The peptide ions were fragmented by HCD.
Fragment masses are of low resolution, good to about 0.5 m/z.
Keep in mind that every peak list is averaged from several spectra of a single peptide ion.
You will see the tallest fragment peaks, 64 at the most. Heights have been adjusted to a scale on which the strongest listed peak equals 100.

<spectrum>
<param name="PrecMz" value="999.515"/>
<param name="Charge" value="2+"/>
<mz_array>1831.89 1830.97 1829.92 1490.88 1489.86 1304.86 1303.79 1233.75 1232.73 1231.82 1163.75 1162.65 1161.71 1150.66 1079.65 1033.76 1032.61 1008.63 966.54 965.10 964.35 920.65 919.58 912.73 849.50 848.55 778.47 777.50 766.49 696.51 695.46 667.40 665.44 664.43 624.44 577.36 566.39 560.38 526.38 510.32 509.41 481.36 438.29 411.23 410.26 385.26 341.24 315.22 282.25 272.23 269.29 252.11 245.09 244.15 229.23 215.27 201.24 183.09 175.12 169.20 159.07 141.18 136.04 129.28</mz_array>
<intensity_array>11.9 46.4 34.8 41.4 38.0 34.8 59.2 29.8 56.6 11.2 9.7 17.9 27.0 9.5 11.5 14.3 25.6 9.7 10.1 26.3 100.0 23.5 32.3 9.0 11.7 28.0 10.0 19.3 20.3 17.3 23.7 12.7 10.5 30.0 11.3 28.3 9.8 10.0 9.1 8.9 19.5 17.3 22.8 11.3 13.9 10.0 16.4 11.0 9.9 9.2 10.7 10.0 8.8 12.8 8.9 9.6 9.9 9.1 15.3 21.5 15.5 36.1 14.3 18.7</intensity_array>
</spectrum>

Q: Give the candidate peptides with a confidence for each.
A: APPGWWAAELAALSPASFR
Est. probability: 0.99

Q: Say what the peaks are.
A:
- 175.12: y1
- 577.36: y5
- 664.43: y6
- 777.50: y7
- 848.55: y8
- 919.58: y9
- 1032.61: y10
- 1161.71: y11
- 1232.73: y12
- 1303.79: y13
- 1489.86: y14
- 1829.92: y17
- 964.35: y18 2+
- 169.20: b2
- 509.41: b5
- 695.46: b6
- 766.49: b7
- 966.54: b9
- 1079.65: b10
- 1150.66: b11
- 560.38: y5-NH3
- 141.18: a2
- 481.36: a5
- 667.40: a6
- 1490.88: a15
- 159.07: imm(W)
- 510.32: b5 isotope
- 665.44: y6 isotope
- 778.47: y7 isotope
- 849.50: y8 isotope
- 920.65: y9 isotope
- 1033.76: y10 isotope
- 1162.65: y11 isotope
- 1233.75: y12 isotope
- 1304.86: y13 isotope
- 1830.97: y17 isotope

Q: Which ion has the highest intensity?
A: The peak at m/z 964.35 is assigned to y18 2+, which represents the last 18 residues (PPGWWAAELAALSPASFR), charge 2+.

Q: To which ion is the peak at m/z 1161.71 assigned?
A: The ion observed at m/z 1161.71 is y11. It represents the last 11 residues (ELAALSPASFR), charge 1+.

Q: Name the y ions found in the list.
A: y1, y5, y6, y7, y8, y9, y10, y11, y12, y13, y14, y17 and y18.

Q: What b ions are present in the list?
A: b2, b5, b6, b7, b9, b10 and b11.